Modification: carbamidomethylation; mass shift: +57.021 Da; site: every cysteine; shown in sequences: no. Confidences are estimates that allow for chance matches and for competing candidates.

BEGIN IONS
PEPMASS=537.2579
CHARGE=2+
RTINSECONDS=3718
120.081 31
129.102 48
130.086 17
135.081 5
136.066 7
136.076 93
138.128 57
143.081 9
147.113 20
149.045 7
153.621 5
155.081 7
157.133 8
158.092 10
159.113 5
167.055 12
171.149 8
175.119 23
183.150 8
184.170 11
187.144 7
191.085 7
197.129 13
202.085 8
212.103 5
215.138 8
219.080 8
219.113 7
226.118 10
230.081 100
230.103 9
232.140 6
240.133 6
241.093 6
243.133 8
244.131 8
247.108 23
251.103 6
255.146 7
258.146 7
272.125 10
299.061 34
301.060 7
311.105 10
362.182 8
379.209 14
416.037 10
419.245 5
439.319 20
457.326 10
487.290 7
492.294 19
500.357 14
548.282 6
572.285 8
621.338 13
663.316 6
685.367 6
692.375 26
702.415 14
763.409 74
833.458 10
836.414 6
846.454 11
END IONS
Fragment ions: 120.08 -> F immonium, 136.08 -> Y immonium, 158.09 -> y1-NH3, 175.12 -> y1, 232.14 -> y2, 247.11 -> b2-CH4SO, 272.13 -> int AAE, 311.11 -> b2, 362.18 -> y3-NH3, 379.21 -> y3, 492.29 -> y4, 621.34 -> y5, 692.38 -> y6, 763.41 -> y7
Best candidate: YM[Oxidation]AAELFGR
Estimated confidence: almost certain, 99%
Mods: oxidation on M2
Formula: C48H72N12O14S
Explained intensity: 36%
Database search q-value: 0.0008
Observed mass: 1072.501 Da

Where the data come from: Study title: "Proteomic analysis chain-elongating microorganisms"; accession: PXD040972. Experimental condition: organism: Clostridium kluyveri-dominated enrichment culture; material: cell pellet; medium: mineral medium. Digest: trypsin. Spectra were recorded on Q Exactive using HCD fragmentation.